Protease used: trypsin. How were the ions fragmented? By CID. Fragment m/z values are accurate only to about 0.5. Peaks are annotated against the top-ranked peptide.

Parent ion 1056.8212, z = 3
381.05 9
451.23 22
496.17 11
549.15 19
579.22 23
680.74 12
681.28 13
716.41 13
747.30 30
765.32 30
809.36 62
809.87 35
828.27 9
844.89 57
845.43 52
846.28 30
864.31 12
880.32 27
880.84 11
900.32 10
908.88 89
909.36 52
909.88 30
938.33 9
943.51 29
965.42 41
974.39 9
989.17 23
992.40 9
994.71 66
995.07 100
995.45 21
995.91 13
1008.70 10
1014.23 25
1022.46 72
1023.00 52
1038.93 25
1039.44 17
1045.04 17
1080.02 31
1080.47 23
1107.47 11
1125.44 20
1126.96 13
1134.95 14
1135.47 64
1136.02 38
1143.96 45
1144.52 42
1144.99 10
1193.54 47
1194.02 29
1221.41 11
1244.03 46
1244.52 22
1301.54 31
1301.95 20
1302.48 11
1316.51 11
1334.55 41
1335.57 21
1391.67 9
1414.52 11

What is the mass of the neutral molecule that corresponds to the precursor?
3167.442 Da. Working: subtract the proton mass 1.00728 from the m/z, then multiply by 3.

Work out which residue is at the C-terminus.
K (lysine).

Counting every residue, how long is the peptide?
It contains 27 residues.

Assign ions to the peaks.
mz,ion
451.23,y1
579.22,y2
716.41,y3
845.43,y4
974.39,y5
809.36,y11++
844.89,y12++
880.32,y13++
908.88,y14++
965.42,y15++
1022.46,y16++
1080.02,y17++
1143.96,y18++
1193.54,y19++
1244.03,y20++
1301.54,y21++
1414.52,y23++
995.07,y25+++
1125.44,b11
549.15,b6-H2O
765.32,b8-H2O
864.31,b9-H2O
992.40,b10-H2O
1107.47,b11-H2O
1221.41,b12-H2O
846.28,y4 iso1

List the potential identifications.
{"EGPGPEDTVQDNLGAAGAEEEQEEHQK[TMTpro]": "99%"}

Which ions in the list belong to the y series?
y1, y2, y3, y4, y5, y11, y12, y13, y14, y15, y16, y17, y18, y19, y20, y21, y23 and y25.